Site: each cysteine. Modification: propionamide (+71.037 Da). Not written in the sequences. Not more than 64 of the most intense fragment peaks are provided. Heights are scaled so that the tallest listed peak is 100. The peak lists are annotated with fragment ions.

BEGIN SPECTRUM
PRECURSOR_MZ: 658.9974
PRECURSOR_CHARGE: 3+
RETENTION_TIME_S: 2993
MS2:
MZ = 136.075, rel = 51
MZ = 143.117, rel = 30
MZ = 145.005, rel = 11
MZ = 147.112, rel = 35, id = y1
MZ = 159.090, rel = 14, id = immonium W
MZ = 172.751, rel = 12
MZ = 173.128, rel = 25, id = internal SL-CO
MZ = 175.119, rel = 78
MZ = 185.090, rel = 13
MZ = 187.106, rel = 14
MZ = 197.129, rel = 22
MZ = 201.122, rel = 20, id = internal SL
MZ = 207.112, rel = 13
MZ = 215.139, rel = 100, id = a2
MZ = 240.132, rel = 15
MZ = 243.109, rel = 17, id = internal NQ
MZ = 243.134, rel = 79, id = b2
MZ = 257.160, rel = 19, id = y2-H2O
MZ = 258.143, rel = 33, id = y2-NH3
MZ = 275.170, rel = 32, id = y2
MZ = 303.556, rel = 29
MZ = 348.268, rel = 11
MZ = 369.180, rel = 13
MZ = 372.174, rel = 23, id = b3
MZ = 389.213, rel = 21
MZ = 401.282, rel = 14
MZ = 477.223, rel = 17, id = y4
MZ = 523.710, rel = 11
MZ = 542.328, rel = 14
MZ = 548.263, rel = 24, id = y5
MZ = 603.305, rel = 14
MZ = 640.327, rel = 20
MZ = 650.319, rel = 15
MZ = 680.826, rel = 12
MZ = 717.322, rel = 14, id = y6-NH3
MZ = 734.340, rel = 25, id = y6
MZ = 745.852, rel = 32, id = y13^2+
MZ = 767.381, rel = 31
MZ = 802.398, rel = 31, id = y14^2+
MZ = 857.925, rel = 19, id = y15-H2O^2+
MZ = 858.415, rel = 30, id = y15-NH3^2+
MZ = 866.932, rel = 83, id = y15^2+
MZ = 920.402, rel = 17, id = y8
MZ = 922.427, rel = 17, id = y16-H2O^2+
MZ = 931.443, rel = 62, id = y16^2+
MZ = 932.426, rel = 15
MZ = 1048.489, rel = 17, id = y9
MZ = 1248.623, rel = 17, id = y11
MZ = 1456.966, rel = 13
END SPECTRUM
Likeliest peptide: IEELNQSLKDAWASDQK
Estimated confidence: 0.99
Competing matches: none in contention
Modified residues: none | Calculated mass: 1973.9694 Da | Explained intensity: 62% | Cleavages seen: 12 of 16 | Protein match: VPS35 endosomal protein-sorting factor-like (VPS35L, A0ABI0NJF3) | Protein positions: 188-204

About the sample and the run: The sample analysed here came from Bos taurus. The sample: strain: German Holstein; material: kidney cortex and medulla; medium: total mixed ration, 15% crude protein. Protein digestion was performed with trypsin. Note that the instrument was Q Exactive HF.